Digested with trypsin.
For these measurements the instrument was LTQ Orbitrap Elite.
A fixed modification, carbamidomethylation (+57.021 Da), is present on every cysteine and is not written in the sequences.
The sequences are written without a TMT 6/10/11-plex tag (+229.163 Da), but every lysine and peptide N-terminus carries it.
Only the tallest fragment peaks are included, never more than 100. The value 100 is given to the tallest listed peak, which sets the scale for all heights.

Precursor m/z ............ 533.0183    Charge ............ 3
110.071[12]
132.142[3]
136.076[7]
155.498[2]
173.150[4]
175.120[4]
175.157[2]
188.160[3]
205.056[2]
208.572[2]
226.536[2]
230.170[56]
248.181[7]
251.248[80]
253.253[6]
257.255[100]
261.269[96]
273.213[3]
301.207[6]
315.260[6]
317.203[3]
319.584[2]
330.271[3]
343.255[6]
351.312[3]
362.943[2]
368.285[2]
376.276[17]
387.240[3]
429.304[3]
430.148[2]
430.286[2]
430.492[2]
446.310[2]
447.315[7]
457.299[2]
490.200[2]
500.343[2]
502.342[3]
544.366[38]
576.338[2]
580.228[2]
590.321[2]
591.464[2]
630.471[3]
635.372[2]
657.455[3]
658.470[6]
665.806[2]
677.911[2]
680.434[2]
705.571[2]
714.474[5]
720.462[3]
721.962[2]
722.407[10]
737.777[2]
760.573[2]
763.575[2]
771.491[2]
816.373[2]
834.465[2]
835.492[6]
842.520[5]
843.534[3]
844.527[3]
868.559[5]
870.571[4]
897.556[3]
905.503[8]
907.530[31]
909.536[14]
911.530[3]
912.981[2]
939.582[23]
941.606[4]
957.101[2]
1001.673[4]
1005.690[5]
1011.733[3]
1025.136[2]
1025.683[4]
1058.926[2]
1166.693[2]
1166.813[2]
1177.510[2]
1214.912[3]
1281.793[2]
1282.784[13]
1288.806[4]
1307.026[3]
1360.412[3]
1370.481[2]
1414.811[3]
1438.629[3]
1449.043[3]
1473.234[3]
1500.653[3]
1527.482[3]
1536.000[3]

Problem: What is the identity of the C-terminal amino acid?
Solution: That is lysine (K).

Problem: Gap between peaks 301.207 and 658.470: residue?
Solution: Gap of 357.263 observed, consistent with residue mass 357.258 for lysine (K) with a TMT 6/10/11-plex tag.

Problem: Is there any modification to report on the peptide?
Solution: No.

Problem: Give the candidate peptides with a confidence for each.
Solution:
  AKPQGLPAK	very strong

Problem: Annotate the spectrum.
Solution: 230.170 intact tag, 544.366 y3, 939.582 y7, 376.276 y1, 447.315 y2, 301.207 b1, 658.470 b2, 842.520 y6, 714.474 y5, 429.304 y2-H2O, 273.213 a1, 630.471 a2, 657.455 y4, 430.286 y2-NH3

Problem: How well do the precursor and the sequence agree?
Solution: Theory gives m/z 533.0183; the error is then 0.0 ppm.

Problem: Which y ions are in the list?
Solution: y1, y2, y3, y4, y5, y6 and y7.

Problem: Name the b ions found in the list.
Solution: b1 and b2.

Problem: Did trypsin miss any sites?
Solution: Zero.